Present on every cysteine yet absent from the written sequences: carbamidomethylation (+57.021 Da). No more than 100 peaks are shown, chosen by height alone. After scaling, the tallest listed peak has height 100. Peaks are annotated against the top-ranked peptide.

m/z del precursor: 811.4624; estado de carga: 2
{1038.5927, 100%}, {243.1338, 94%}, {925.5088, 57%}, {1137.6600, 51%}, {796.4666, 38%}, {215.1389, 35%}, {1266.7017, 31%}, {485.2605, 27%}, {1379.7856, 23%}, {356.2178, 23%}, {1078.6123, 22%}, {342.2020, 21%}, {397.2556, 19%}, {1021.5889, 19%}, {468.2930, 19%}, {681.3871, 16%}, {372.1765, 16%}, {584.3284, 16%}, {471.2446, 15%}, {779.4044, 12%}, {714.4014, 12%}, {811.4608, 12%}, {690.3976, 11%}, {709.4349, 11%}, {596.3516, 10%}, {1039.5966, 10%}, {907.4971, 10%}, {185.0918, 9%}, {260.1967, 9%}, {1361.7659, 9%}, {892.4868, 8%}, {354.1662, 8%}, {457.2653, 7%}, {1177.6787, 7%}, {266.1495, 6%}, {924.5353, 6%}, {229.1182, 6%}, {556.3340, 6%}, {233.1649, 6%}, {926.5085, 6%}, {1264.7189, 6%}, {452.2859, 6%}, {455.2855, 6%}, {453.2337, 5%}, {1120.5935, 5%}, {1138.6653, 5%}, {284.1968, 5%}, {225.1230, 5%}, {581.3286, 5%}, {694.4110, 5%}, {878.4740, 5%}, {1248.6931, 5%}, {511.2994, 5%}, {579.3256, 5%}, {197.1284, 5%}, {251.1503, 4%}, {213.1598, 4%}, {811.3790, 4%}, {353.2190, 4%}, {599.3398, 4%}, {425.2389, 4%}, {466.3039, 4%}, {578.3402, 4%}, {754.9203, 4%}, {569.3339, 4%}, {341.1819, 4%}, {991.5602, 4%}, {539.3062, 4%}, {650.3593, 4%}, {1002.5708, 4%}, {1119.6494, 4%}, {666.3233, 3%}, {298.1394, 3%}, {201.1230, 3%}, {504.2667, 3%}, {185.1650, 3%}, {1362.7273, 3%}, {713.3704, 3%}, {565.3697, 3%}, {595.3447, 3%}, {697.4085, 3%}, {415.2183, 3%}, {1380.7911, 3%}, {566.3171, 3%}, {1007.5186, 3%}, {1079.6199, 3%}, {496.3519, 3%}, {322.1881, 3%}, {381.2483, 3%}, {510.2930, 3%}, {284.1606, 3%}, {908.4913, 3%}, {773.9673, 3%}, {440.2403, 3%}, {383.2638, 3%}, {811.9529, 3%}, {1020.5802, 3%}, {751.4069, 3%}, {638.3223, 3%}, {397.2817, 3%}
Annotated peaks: y(2) at 260.1967 | y(3) at 397.2556 | y(4) at 468.2930 | y(5) at 596.3516 | y(6) at 709.4349 | y(7) at 796.4666 | y(8) at 925.5088 | y(9) at 1038.5927 | y(10) at 1137.6600 | y(10) 2+ at 569.3339 | y(11) at 1266.7017 | y(12) at 1379.7856 | y(12) 2+ at 690.3976 | y(13) 2+ at 754.9203 | b(2) at 243.1338 | b(3) at 356.2178 | b(4) at 485.2605 | b(5) at 584.3284 | b(6) at 697.4085 | b(12) at 1362.7273 | y(5)-NH3 at 579.3256 | y(8)-H2O at 907.4971 | y(9)-H2O at 1020.5802 | y(10)-H2O at 1119.6494 | y(11)-H2O at 1248.6931 | y(12)-H2O at 1361.7659 | y(12)-H2O 2+ at 681.3871 | b(2)-H2O at 225.1230 | b(5)-H2O at 566.3171 | a(2) at 215.1389 | a(4) at 457.2653 | a(5) at 556.3340 | p 2+ at 811.4608 | internal VL-CO at 185.1650 | internal SL at 201.1230 | internal VL at 213.1598 | internal EV at 229.1182 | internal HL at 251.1503 | internal AHL at 322.1881 | internal LEV at 342.2020 | internal ELE-H2O at 354.1662 | internal ELE at 372.1765 | internal LEVL at 455.2855 | internal ELEV at 471.2446 | y(8) M+1 at 926.5085 | y(9) M+1 at 1039.5966 | y(10) M+1 at 1138.6653 | y(12) M+1 at 1380.7911
Putative peptide: IELEVLESLQAHLK
Assignment confidence: confident, 99%
Modifications: none
Chemical formula: C73H124N18O23
Precursor error: +1.0 ppm
Bonds covered: 12 of 13
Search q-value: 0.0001
Taxon: Chaetomium thermophilum
Measured neutral mass: 1620.910 Da

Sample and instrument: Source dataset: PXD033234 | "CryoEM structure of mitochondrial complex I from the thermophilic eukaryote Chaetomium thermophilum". Origin (species): Thermochaetoides thermophila. Sample conditions: material: purified mitochondrial complex I. The protease here was trypsin. Setup: Orbitrap Fusion Lumos, HCD.